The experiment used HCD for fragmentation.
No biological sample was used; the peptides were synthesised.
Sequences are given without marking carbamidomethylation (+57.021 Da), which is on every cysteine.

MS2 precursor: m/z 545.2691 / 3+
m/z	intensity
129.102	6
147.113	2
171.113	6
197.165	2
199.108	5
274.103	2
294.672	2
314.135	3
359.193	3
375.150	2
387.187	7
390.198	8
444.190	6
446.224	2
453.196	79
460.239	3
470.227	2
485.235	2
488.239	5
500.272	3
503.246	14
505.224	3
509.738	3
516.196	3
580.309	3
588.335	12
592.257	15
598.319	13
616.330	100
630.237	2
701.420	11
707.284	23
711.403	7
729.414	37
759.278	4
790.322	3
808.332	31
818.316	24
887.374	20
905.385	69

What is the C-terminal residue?
K = lysine.

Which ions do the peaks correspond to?
y1 +K at 147.113, y3 +NE at 390.198, y4 +D at 505.224, y5 +S at 592.257, y6 +D at 707.284, y7 +T at 808.332, y8 +P at 905.385, y8²⁺ at 453.196, y9²⁺ +I at 509.738, b4 at 446.224, b5 +G at 503.246, b6 +I at 616.330, b7 +I at 729.414, y1-H2O at 129.102, y7-H2O at 790.322, y8-H2O at 887.374, y8-H2O²⁺ at 444.190, b5-H2O at 485.235, b6-H2O at 598.319, b7-H2O at 711.403, a6 at 588.335, a7 at 701.420, internal-GI at 171.113, internal-PT at 199.108, internal-SEG at 274.103, internal-PTD at 314.135, internal-TSEG at 375.150, internal-SEGI at 387.187, internal-PTDSD at 516.196, internal-PTDSDN at 630.237

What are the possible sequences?
KTSEGIIPTDSDNEK
Confidence: confident, 99%
Could also be: -

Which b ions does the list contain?
b4, b5, b6 and b7.